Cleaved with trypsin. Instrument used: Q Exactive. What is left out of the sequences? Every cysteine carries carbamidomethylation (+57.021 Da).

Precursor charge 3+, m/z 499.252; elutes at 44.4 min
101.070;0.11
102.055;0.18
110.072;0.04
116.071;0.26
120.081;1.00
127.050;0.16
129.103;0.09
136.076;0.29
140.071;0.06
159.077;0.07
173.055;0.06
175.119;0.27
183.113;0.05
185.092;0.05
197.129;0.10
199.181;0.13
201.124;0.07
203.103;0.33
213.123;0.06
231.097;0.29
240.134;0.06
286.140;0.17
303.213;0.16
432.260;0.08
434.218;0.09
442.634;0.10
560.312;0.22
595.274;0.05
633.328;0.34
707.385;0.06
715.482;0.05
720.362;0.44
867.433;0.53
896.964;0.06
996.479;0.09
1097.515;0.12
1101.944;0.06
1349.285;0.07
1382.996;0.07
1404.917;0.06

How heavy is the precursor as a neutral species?
1494.734 Da, which is the difference m/z − 1.00728 multiplied by 3.

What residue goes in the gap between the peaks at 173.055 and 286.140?
The difference is 113.085, which corresponds to leucine or isoleucine (L/I), residue mass 113.084.

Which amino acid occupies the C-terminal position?
Arginine, i.e. R.

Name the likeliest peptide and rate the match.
{"GDLITEFSSNEKR": "99%"}

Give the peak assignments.
immonium F 120.081 | y7 867.433 | y6 720.362 | y5 633.328 | internal TE-CO 203.103 | internal TE 231.097 | y1 175.119 | immonium E 102.055 | b3 286.140 | y2 303.213 | y9 1097.515 | y8 996.479 | y7²⁺ 434.218 | y3 432.260 | b2 173.055